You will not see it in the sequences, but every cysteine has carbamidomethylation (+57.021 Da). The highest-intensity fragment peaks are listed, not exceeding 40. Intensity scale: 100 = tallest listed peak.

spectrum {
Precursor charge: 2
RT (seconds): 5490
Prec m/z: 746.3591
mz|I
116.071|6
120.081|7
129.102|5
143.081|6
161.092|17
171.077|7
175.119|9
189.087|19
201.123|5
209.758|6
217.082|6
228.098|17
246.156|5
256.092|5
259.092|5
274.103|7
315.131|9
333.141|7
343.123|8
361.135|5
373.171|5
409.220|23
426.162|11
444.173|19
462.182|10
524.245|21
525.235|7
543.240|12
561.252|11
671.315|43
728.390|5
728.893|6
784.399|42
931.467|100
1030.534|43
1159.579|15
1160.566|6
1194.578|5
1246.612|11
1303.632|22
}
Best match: TSGSEVFLFDYAR (99%)
Elemental formula: C68H98N16O22
Precursor mass error: -0.3 ppm
Intensity explained: 86%
Bond coverage: 11 of 12
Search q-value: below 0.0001
Neutral mass: 1490.704 Da
Peak identities:
120.081: Imm-F
161.092: a(2)
171.077: b(2)-H2O
175.119: y(1)
189.087: b(2)
217.082: internal SE
228.098: b(3)-H2O
246.156: y(2)
256.092: internal GSE-H2O
274.103: internal GSE
315.131: b(4)-H2O
333.141: b(4)
361.135: internal SGSE
373.171: internal GSEV
409.220: y(3)
444.173: b(5)-H2O
462.182: b(5)
524.245: y(4)
543.240: b(6)-H2O
561.252: b(6)
671.315: y(5)
784.399: y(6)
931.467: y(7)
1030.534: y(8)
1159.579: y(9)
1246.612: y(10)
1303.632: y(11)

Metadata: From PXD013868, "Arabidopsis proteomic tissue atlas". Sample species: Arabidopsis thaliana. Sample conditions: strain: Columbia-0; genotype: wild type. The sample was digested using trypsin. Instrument = Q Exactive HF; fragmentation = HCD.